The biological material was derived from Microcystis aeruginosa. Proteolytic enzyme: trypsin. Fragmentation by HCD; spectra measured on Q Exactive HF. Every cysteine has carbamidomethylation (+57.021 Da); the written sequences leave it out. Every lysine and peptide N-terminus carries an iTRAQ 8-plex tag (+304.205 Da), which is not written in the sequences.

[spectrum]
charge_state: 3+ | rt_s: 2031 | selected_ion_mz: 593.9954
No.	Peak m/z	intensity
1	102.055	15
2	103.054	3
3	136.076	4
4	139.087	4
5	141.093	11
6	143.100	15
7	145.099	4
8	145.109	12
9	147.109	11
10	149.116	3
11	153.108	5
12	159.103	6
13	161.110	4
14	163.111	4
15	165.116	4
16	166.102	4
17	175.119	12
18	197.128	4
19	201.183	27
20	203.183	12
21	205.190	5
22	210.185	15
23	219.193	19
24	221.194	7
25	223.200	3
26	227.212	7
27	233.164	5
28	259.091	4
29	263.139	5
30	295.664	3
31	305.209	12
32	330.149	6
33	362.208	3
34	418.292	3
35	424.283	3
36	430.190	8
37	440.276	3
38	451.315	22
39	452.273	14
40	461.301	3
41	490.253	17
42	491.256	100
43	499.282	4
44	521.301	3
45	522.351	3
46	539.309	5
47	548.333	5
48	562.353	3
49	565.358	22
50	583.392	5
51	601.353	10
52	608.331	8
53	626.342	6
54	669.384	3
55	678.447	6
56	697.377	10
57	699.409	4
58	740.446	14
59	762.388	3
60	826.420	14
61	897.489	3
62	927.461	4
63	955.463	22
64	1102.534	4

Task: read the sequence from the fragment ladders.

The precursor's neutral mass is 1778.964 Da, given m/z 593.9954 and charge 3+.

y fragments, read from the C-terminus, starting with one water and one proton (19.018):
y1 451.315: +432.297 = K(+304.21)
y2 565.358: +114.043 = N
y3 678.447: +113.089 = L/I
MH+ exceeds the last y ion by 1101.52, corresponding to a stretch of undetermined residues

Reading the b ions from the N-terminus, with a proton (1.007) as the start:
b2 539.309: +538.302 = a gap that fits A + Y, or F + S, or H + P, after taking off the terminal +304.21 (order open)
b3 626.342: +87.033 = S
b4 697.377: +71.035 = A
b5 826.420: +129.043 = E
b6 955.463: +129.043 = E
b7 1102.534: +147.071 = F
From the end of the b ladder to the whole peptide (MH+, less water): 659.43 = a stretch of undetermined residues

From these steps alone: [gap 538.302]SAEEFLNK. Read L as L or I.

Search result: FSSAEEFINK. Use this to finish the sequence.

Gap 538.302 -> [+304.2054]-FS (538.306)
Its calculated mass is 1778.966 Da, and the precursor gives 1778.964.

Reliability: 99%
Annotated peaks: 955.463 [b6], 565.358 [y2], 451.315 [y1], 102.055 [immonium E], 826.420 [b5], 305.209 [cleaved tag], 697.377 [b4], 608.331 [b3-H2O], 678.447 [y3], 626.342 [b3], 548.333 [y2-NH3], 539.309 [b2], 1102.534 [b7], 927.461 [a6], 424.283 [a1], 521.301 [b2-H2O], 669.384 [a4]